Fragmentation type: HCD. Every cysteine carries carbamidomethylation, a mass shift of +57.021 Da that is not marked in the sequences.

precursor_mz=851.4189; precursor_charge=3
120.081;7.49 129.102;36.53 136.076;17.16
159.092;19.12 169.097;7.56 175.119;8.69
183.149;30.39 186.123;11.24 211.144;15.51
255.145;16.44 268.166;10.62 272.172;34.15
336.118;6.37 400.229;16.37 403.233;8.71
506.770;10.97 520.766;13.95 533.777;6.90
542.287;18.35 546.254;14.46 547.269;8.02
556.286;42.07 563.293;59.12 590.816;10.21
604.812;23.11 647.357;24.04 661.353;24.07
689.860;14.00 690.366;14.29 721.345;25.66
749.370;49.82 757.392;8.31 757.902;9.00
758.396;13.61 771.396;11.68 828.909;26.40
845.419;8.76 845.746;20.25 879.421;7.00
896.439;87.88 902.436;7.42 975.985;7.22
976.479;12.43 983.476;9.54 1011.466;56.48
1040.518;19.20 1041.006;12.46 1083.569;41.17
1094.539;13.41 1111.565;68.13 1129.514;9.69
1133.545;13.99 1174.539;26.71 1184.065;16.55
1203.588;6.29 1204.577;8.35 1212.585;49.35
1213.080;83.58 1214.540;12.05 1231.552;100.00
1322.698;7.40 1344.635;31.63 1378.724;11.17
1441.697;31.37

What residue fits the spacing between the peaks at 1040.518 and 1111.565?
They sit 71.047 apart, and that matches alanine (A) (residue mass 71.037).

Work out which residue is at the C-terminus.
Arginine [R].

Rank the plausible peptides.
KGTWERPGGAAPLGYDFWYQPR
Probability: 0.99
Also possible: -

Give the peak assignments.
y1 (175.12); y2 (272.17); y3 (400.23); y4 (563.29); y5 (749.37); y6 (896.44); y7 (1011.47); y8 (1174.54); y9 (1231.55); y10 (1344.64); y11 (1441.70); y11^2 (721.35); y17^2 (975.99); y19^2 (1133.55); y20^2 (1184.07); y21^2 (1212.59); b2 (186.12); b6 (758.40); b10 (1040.52); b10^2 (520.77); b11 (1111.57); b11^2 (556.29); b12^2 (604.81); b13^2 (661.35); b14 (1378.72); b14^2 (689.86); b15^2 (771.40); b16^2 (828.91); b17^2 (902.44); y2-NH3 (255.15); y6-NH3 (879.42); b2-NH3 (169.10); b11-NH3 (1094.54); a11 (1083.57); parent-H2O^3 (845.42); parent-NH3^3 (845.75); int PL-CO (183.15); int PL (211.14); int PLG (268.17); int GYD (336.12); int PLGYD (546.25); imm. F (120.08); imm. Y (136.08); imm. W (159.09); b14^2 isotope (690.37); y17^2 isotope (976.48); y21^2 isotope (1213.08)